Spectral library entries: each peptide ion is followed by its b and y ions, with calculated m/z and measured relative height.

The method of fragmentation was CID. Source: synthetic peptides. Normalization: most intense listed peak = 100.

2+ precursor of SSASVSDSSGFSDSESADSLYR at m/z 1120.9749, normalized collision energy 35
338.182 → 4 (y2)
432.209 → 3 (b5)
451.266 → 7 (y3)
519.241 → 2 (b6)
538.298 → 26 (y4)
634.268 → 8 (b7)
653.325 → 22 (y5)
721.300 → 6 (b8)
724.362 → 18 (y6)
804.345 → 2 (y15++)
808.332 → 5 (b9)
811.394 → 58 (y7)
861.858 → 2 (y16++)
865.353 → 3 (b10)
905.374 → 10 (y17++)
940.437 → 18 (y8)
954.908 → 10 (y18++)
998.424 → 19 (y19++)
1012.422 → 16 (b11)
1027.469 → 51 (y9)
1033.943 → 18 (y20++)
1077.459 → 1 (y21++)
1099.454 → 10 (b12)
1142.496 → 31 (y10)
1214.481 → 15 (b13)
1229.528 → 100 (y11)
1301.513 → 4 (b14)
1376.596 → 29 (y12)
1430.555 → 16 (b15)
1433.618 → 58 (y13)
1517.587 → 6 (b16)
1520.650 → 33 (y14)
1588.625 → 3 (b17)
1607.682 → 38 (y15)
1703.651 → 16 (b18)
1722.709 → 24 (y16)
1790.683 → 2 (b19)
1809.741 → 61 (y17)
1903.768 → 6 (b20)
1908.809 → 4 (y18)

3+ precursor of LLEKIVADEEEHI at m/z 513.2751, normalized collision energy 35
199.605 → 16 (y3++)
227.175 → 13 (b2)
269.161 → 2 (y2)
328.648 → 1 (y5++)
348.736 → 3 (b6++)
356.218 → 1 (b3)
384.255 → 3 (b7++)
386.161 → 5 (y6++)
398.203 → 5 (y3)
421.680 → 5 (y7++)
441.768 → 4 (b8++)
471.214 → 3 (y8++)
484.313 → 2 (b4)
527.246 → 10 (y4)
570.811 → 2 (b10++)
591.804 → 7 (y10++)
597.397 → 2 (b5)
656.289 → 100 (y5)
696.465 → 8 (b6)
703.862 → 7 (b12++)
712.867 → 31 (y12++)
767.503 → 5 (b7)
771.316 → 9 (y6)
842.353 → 6 (y7)
882.529 → 2 (b8)
941.421 → 2 (y8)
1054.505 → 1 (y9)

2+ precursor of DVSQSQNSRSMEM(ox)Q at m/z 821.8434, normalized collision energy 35
294.112 → 14 (y2)
302.135 → 2 (b3)
423.154 → 8 (y3)
430.193 → 3 (b4)
499.705 → 4 (y8++)
517.225 → 8 (b5)
554.195 → 6 (y4)
607.250 → 3 (y10++)
641.227 → 35 (y5)
645.284 → 8 (b6)
671.280 → 20 (y11++)
675.291 → 7 (b12++)
714.796 → 100 (y12++)
748.809 → 64 (b13++)
759.327 → 9 (b7)
764.330 → 9 (y13++)
797.328 → 17 (y6)
846.359 → 6 (b8)
884.360 → 17 (y7)
998.403 → 26 (y8)
1002.460 → 51 (b9)
1089.492 → 14 (b10)
1126.462 → 13 (y9)
1213.494 → 31 (y10)
1220.532 → 44 (b11)
1349.575 → 39 (b12)
1496.610 → 6 (b13)

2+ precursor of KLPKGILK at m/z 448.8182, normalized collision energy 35
147.113 → 3 (y1)
242.186 → 11 (b2)
260.197 → 2 (y2)
328.229 → 6 (y6++)
384.771 → 9 (y7++)
430.302 → 7 (y4)
558.397 → 1 (y5)
637.440 → 10 (b6)
655.450 → 100 (y6)
750.524 → 11 (b7)
768.534 → 24 (y7)

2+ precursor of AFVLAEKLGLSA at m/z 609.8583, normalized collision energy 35
177.087 → 5 (y2)
219.113 → 13 (b2)
290.171 → 5 (y3)
318.181 → 32 (b3)
347.193 → 4 (y4)
431.265 → 18 (b4)
451.271 → 1 (y9++)
460.277 → 10 (y5)
465.276 → 2 (b9++)
500.806 → 26 (y10++)
502.302 → 33 (b5)
521.818 → 9 (b10++)
565.334 → 44 (b11++)
574.340 → 6 (y11++)
588.372 → 100 (y6)
631.345 → 20 (b6)
717.414 → 57 (y7)
759.440 → 7 (b7)
788.451 → 71 (y8)
872.524 → 17 (b8)
901.535 → 47 (y9)
929.545 → 17 (b9)
1000.604 → 13 (y10)
1042.630 → 45 (b10)

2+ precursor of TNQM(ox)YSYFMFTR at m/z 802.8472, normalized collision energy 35
276.167 → 17 (y2)
344.156 → 8 (b3)
423.235 → 50 (y3)
491.192 → 21 (b4)
554.276 → 57 (y4)
557.755 → 3 (y8++)
631.273 → 2 (y9++)
654.255 → 26 (b5)
695.302 → 100 (y10++)
701.344 → 64 (y5)
741.287 → 11 (b6)
752.323 → 9 (y11++)
864.407 → 40 (y6)
904.351 → 9 (b7)
951.439 → 77 (y7)
1051.419 → 12 (b8)
1114.503 → 64 (y8)
1182.459 → 13 (b9)
1261.538 → 35 (y9)
1329.528 → 9 (b10)
1389.597 → 9 (y10)
1430.576 → 3 (b11)